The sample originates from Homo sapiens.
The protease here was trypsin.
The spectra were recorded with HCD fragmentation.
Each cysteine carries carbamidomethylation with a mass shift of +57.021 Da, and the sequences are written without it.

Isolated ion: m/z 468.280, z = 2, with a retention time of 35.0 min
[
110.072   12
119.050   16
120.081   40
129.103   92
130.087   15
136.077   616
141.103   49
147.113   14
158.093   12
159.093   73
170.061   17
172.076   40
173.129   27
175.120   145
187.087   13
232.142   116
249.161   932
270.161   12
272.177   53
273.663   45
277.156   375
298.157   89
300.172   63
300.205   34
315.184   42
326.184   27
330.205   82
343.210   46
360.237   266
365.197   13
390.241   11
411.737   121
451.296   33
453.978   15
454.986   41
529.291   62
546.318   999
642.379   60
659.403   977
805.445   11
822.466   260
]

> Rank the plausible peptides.
IYIWKGR
Confidence: secure, 99%

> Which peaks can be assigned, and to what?
175.120: y1; 232.142: y2; 360.237: y3; 546.318: y4; 273.663: y4^2+; 659.403: y5; 330.205: y5^2+; 822.466: y6; 411.737: y6^2+; 277.156: b2; 390.241: b3; 158.093: y1-17; 343.210: y3-17; 529.291: y4-17; 642.379: y5-17; 805.445: y6-17; 249.161: a2; 272.177: internal IW-28; 300.172: internal IW; 315.184: internal WK; 136.077: imm. Y; 159.093: imm. W

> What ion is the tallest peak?
You are looking at y4 at m/z 546.318, which corresponds to the last 4 residues (WKGR), charge 1+.

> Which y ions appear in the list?
y1, y2, y3, y4, y5 and y6.

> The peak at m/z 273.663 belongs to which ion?
The signal at m/z 273.663 corresponds to y4^2+, namely the last 4 residues (WKGR), charge 2+.

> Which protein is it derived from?
Macrophage-capping protein (CAPG, P40121), residues 293 to 299.